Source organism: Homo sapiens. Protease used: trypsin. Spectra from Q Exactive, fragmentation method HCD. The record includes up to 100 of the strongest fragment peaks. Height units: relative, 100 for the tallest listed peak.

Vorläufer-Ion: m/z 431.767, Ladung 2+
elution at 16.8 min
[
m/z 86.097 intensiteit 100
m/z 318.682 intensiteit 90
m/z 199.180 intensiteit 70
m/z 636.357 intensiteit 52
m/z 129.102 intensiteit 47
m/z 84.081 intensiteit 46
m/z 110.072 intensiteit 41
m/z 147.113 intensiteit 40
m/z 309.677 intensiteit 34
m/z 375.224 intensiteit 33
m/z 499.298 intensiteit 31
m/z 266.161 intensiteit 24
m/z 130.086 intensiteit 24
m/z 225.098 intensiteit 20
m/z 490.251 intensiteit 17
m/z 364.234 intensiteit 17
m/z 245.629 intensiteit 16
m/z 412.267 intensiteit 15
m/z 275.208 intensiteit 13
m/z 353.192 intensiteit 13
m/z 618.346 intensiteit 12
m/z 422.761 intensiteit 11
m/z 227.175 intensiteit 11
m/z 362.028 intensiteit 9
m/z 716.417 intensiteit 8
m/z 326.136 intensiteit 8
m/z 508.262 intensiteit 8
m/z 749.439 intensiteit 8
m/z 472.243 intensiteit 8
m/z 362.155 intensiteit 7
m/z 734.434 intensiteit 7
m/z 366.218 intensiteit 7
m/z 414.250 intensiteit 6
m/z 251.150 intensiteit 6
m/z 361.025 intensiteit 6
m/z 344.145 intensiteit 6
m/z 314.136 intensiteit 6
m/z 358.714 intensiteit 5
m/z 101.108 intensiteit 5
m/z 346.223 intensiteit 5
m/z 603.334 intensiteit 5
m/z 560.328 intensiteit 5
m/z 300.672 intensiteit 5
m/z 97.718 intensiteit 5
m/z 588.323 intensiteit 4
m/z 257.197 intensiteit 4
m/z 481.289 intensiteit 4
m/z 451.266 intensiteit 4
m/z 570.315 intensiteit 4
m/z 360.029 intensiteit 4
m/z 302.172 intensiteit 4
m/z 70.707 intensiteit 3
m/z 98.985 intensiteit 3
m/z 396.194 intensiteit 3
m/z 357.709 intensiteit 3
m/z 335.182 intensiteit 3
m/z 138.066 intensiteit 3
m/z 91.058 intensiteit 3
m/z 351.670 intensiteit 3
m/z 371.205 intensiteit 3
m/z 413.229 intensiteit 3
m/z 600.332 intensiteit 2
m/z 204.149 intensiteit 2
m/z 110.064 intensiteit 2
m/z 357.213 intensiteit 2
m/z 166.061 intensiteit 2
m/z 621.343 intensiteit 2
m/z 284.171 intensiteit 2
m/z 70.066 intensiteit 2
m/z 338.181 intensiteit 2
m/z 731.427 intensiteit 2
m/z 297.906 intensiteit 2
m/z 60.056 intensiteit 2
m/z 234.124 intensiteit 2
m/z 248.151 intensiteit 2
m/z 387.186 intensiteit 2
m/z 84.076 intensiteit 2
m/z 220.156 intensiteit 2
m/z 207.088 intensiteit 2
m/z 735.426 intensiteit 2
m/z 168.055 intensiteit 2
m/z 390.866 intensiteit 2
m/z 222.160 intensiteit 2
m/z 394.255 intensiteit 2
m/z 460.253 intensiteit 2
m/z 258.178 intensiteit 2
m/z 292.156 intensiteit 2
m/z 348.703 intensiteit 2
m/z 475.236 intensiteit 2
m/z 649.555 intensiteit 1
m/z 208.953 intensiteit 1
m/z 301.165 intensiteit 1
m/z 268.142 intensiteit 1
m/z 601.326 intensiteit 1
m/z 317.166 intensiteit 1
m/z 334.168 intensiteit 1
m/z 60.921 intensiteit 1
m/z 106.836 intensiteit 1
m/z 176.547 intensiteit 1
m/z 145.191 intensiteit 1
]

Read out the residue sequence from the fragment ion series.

A neutral mass of 861.519 Da follows from the precursor at m/z 431.767 with charge 2+.

y ions read from the C-terminal end; the starting point is water plus a proton (19.018):
y1 147.113: +128.095 = K
y2 275.208: +128.095 = K
y3 412.267: +137.059 = H
y4 499.298: +87.031 = S
y5 636.357: +137.059 = H
y6 749.439: +113.082 = L/I
Step from the last y ion to MH+: 113.09 = L/I

With a proton (1.007) as the starting point, the b ladder from the N-terminus reads:
b2 227.175: +226.168 = possibly L/I + L/I
b3 364.234: +137.059 = H
b4 451.266: +87.032 = S
b5 588.323: +137.057 = H
b6 716.417: +128.094 = K
Delta mass, final b ion to full peptide (MH+ minus water): 128.10 = K

Calculated mass 861.518 Da; matched peptide LLHSHKK. The ladders do not distinguish L from I.

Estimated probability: 0.99
Fragment ions: {"imm(K-NH3)": 84.08, "imm(L/I)": 86.10, "imm(K)": 101.11, "imm(H)": 110.07, "y1-H2O+": 129.10, "y1-NH3+": 130.09, "y1+": 147.11, "a2+": 199.18, "internal HS-H2O": 207.09, "internal HS": 225.10, "b2+": 227.18, "internal LH": 251.15, "y2-H2O+": 257.20, "y2-NH3+": 258.18, "internal HK": 266.16, "y2+": 275.21, "y5-H2O++": 309.68, "y5++": 318.68, "internal SHK-H2O": 335.18, "internal LHS": 338.18, "internal HSH-H2O": 344.15, "b3-H2O+": 346.22, "internal SHK": 353.19, "b6++": 358.71, "internal HSH": 362.16, "b3+": 364.23, "y6-H2O++": 366.22, "y6++": 375.22, "y3-H2O+": 394.26, "y3+": 412.27, "precursor-H2O++": 422.76, "b4+": 451.27, "y4-H2O+": 481.29, "internal HSHK": 490.25, "y4+": 499.30, "a5+": 560.33, "b5-H2O+": 570.32, "b5+": 588.32, "y5-H2O+": 618.35, "y5+": 636.36, "b6+": 716.42, "y6-H2O+": 731.43, "y6+": 749.44}